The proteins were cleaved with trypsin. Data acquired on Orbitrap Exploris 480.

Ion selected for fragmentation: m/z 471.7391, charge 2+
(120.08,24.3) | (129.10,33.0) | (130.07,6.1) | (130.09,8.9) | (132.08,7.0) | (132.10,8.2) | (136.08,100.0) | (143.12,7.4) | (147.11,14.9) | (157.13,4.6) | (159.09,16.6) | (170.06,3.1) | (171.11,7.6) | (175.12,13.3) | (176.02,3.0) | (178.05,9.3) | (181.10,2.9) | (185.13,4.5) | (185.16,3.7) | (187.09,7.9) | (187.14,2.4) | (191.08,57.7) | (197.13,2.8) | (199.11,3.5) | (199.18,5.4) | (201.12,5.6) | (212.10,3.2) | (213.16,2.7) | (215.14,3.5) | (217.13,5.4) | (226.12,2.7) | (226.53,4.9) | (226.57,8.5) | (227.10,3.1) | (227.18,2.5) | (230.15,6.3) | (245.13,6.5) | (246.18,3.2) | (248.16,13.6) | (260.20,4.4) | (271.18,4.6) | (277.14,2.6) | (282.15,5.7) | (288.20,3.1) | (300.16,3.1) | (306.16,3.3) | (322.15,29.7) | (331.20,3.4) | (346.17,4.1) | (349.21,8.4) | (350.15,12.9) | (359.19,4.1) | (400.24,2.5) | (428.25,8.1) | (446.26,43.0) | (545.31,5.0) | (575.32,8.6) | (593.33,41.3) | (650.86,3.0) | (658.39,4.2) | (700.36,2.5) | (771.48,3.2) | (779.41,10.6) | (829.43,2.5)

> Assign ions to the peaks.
{"136.08": "imm Y", "446.26": "y4+", "593.33": "y5+", "129.10": "y1-H2O+", "322.15": "a2+", "120.08": "imm F", "159.09": "imm W", "147.11": "y1+", "248.16": "y2+", "350.15": "b2+", "779.41": "y6+", "130.09": "y1-NH3+", "575.32": "y5-H2O+", "349.21": "y3+", "428.25": "y4-H2O+", "171.11": "int(PT-CO)", "245.13": "int(FP)", "230.15": "y2-H2O+", "282.15": "int(PTT-H2O)", "217.13": "int(FP-CO)", "346.17": "int(FPT)", "199.11": "int(PT)", "331.20": "y3-H2O+", "300.16": "int(PTT)", "181.10": "int(PT-H2O)"}

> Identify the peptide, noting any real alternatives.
{"YWFPTTK": "99%"}

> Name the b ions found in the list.
b2.

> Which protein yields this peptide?
Uncharacterized protein (Ferpe_1343, H9UD27), residues 268 to 274.

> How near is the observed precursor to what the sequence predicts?
By calculation the m/z is 471.7396, which means an error of -1.1 ppm.

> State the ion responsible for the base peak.
m/z 136.08 is imm Y: the immonium ion of tyrosine.